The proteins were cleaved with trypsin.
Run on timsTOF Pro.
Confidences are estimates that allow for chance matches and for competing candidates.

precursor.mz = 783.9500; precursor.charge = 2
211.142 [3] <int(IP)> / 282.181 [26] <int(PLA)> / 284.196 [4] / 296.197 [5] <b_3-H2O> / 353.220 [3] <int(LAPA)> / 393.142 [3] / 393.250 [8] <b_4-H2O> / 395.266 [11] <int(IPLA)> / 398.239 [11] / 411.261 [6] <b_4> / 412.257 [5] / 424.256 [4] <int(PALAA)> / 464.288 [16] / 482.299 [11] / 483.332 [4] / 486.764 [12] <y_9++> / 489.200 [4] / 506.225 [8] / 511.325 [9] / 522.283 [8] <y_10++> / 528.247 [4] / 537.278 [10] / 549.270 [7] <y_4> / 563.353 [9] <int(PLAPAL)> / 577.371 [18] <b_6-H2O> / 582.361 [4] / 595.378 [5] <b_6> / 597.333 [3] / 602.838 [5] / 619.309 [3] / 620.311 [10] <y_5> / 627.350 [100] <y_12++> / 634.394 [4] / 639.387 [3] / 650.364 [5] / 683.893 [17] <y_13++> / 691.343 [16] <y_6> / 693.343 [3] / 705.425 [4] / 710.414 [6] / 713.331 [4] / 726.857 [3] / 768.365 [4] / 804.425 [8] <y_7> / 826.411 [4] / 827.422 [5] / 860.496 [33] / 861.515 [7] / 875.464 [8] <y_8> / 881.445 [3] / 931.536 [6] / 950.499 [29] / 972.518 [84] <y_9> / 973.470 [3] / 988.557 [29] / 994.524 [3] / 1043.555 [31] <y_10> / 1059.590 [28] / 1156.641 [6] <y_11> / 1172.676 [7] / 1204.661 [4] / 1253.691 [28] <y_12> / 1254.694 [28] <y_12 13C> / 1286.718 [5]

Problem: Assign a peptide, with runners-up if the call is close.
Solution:
1. ISIPLAPALAAC(+57.02)ELK, 0.99

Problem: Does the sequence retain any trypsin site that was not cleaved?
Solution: No missed cleavages.

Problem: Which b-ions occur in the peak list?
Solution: b4 and b6.

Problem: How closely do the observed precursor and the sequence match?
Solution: theoretical_mz=783.9498; error=+0.2 ppm.